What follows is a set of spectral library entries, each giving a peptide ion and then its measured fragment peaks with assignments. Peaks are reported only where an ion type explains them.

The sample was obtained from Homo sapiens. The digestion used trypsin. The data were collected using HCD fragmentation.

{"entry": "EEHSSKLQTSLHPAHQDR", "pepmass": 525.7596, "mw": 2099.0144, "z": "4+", "peak_list": {"102.054": [105, "a(1)"],"110.071": [999, "H immonium"],"175.118": [140, "y(1)"],"201.122": [100, "internal SL"],"231.097": [247, "a(2)"],"241.081": [87, "b(2)-H2O"],"278.133": [104, "y(4)^2"],"362.180": [930, "y(6)^2"],"378.141": [133, "b(3)-H2O"],"396.149": [196, "b(3)"],"418.205": [134, "y(3)"],"430.711": [177, "y(7)^2"],"461.239": [319, "y(16)^4"],"461.490": [119, "y(16)^4 M+1"],"521.258": [518, "precursor-H2O^4"],"521.508": [880, "precursor-NH3^4"],"530.770": [103, "y(9)^2"],"539.951": [60, "y(14)^3"],"555.263": [331, "y(4)"],"568.958": [198, "y(15)^3"],"581.288": [267, "y(10)^2"],"614.647": [190, "y(16)^3"],"626.304": [199, "y(5)"],"636.326": [103, "y(11)-H2O^2"],"636.813": [108, "y(11)-NH3^2"],"645.328": [180, "y(11)^2"],"680.344": [127, "b(12)-H2O^2"],"689.350": [104, "b(12)^2"],"698.321": [84, "b(6)"],"701.870": [138, "y(12)^2"],"723.354": [576, "y(6)"]}}
Confidence: 99%